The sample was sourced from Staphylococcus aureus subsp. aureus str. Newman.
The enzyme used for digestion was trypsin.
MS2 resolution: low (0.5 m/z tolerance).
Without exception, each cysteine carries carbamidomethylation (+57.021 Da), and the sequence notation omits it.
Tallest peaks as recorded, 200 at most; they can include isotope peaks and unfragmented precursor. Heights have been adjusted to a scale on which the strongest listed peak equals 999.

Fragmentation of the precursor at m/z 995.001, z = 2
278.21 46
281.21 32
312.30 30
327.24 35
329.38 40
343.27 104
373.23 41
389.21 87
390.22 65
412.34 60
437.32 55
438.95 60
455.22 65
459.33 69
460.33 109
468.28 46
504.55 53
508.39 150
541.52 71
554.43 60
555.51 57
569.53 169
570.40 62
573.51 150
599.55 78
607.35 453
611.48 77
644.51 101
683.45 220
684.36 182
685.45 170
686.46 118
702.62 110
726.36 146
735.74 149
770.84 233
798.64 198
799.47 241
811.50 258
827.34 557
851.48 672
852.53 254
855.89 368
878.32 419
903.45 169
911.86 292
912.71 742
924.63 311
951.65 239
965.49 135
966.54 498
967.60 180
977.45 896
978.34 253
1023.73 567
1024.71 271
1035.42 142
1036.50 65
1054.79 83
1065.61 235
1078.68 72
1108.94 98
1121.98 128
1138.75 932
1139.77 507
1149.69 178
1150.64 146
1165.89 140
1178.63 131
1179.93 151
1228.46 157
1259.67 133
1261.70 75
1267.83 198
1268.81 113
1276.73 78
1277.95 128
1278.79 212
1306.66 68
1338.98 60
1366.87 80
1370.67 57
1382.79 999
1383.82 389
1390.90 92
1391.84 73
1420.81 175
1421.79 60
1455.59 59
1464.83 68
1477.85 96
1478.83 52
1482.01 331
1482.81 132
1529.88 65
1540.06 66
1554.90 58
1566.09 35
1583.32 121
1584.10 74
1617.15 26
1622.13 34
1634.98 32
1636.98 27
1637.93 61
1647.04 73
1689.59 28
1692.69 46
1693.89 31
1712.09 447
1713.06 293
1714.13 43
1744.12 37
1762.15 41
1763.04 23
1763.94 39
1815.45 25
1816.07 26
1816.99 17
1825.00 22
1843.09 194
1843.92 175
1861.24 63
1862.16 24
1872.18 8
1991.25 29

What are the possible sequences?
ARDLINQLVDEDVTEMK
Match confidence: 99%

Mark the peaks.
278.21 (y2), 508.39 (y4), 607.35 (y5), 851.48 (y7), 966.54 (y8), 1065.61 (y9), 1178.63 (y10), 1306.66 (y11), 1420.81 (y12), 1647.04 (y14), 343.27 (b3), 569.53 (b5), 683.45 (b6), 811.50 (b7), 924.63 (b8), 1023.73 (b9), 1138.75 (b10), 1267.83 (b11), 1382.79 (b12), 1482.01 (b13), 1712.09 (b15), 1843.09 (b16), 389.21 (y3-H2O), 1464.83 (b13-NH3), 1825.00 (b16-H2O), 541.52 (a5), 1554.90 (a14), 570.40 (b5 isotope), 852.53 (y7 isotope), 967.60 (y8 isotope), 1024.71 (b9 isotope), 1139.77 (b10 isotope), 1268.81 (b11 isotope), 1383.82 (b12 isotope), 1421.79 (y12 isotope), 1482.81 (b13 isotope), 1713.06 (b15 isotope), 1843.92 (b16 isotope)

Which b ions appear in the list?
b3, b5, b6, b7, b8, b9, b10, b11, b12, b13, b15 and b16.